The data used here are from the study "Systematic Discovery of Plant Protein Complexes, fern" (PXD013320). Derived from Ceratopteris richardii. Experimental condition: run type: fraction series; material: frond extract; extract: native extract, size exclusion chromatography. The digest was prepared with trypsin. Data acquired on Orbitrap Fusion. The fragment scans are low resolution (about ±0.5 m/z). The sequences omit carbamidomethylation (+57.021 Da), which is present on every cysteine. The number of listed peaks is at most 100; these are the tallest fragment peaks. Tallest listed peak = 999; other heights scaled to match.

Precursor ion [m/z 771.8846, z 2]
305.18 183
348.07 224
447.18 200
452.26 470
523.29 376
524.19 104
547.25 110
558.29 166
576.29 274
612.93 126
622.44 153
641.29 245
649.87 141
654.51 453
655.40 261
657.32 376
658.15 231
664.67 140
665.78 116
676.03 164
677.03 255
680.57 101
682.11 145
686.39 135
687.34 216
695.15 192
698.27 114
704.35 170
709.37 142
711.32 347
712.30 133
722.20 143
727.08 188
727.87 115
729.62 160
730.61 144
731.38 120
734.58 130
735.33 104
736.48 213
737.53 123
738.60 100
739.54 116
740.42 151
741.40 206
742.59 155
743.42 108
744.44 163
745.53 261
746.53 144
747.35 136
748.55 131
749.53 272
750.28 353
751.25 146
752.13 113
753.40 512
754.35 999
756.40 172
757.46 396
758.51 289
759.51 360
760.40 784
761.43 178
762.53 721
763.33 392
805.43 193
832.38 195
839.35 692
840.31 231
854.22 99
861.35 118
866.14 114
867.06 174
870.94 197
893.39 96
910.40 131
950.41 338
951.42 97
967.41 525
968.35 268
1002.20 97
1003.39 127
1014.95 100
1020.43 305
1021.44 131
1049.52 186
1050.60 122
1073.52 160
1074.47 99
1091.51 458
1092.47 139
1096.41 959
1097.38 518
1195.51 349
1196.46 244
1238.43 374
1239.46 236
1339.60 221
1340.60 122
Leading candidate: SFLVEQAGGMAFTGK
Match probability: 0.99
Modified residues: none; Theoretical neutral mass: 1541.7548 Da; Matched intensity: 42%; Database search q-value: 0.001; Taxon: Ceratopteris richardii; Precursor neutral mass: 1541.755 Da; Order not shown by the fragments: S1-L3, A7-G8, G9-M10, G14-K15
Fragment ions:
305.18: y3
452.26: y4
523.29: y5
711.32: y7
839.35: y9
967.41: y10
1096.41: y11
1195.51: y12
348.07: b3
447.18: b4
576.29: b5
704.35: b6
832.38: b8
1020.43: b10
1091.51: b11
1238.43: b12
1339.60: b13
558.29: b5-H2O
686.39: b6-H2O
687.34: b6-NH3
1003.39: b10-NH3
1073.52: b11-H2O
762.53: p-H2O(2+)
524.19: y5 isotope
712.30: y7 isotope
840.31: y9 isotope
968.35: y10 isotope
1021.44: b10 isotope
1092.47: b11 isotope
1097.38: y11 isotope
1196.46: y12 isotope
1239.46: b12 isotope
1340.60: b13 isotope